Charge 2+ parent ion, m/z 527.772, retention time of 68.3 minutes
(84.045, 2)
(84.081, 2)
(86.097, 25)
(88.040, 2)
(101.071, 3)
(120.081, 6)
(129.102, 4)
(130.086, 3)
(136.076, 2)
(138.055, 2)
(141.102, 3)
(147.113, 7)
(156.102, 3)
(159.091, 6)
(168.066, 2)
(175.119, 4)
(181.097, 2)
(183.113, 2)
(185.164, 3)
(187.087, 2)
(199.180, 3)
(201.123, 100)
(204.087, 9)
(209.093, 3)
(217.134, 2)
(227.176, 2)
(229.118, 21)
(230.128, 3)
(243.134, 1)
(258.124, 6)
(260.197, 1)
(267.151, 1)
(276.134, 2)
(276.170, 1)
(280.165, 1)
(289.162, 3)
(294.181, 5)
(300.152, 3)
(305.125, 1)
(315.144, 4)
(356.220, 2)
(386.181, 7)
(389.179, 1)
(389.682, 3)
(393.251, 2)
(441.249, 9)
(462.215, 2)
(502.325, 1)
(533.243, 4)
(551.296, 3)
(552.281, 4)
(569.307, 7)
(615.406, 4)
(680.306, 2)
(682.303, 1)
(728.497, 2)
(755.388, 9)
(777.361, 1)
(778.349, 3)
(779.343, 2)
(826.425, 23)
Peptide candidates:
* DIAWQFFK [confident]
Modified residues: none
Bond coverage: 6 of 7
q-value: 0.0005
Protein's organism: Psylliodes chrysocephalus
Observed mass: 1053.529 Da
Order not shown by the fragments: D1-I2
Matched peaks: imm Q-NH3 = 84.05; imm K-NH3 = 84.08; imm L/I = 86.10; a1 = 88.04; imm Q = 101.07; imm F = 120.08; y1-H2O = 129.10; y1-NH3 = 130.09; y1 = 147.11; imm W = 159.09; a2 = 201.12; b2 = 229.12; int(AW-CO) = 230.13; int(AW) = 258.12; int(QF) = 276.13; y2-H2O = 276.17; y2 = 294.18; b3 = 300.15; int(WQ) = 315.14; int(AWQ) = 386.18; y3 = 441.25; int(WQF) = 462.22; y4-H2O = 551.30; y4-NH3 = 552.28; y4 = 569.31; y5 = 755.39; y6 = 826.43

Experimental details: The sample comes from Psylliodes chrysocephalus. Experimental condition: material: whole body, adult females (pool of 4). The peptides come from proteins digested with trypsin. How were the spectra acquired? On Q Exactive, using HCD.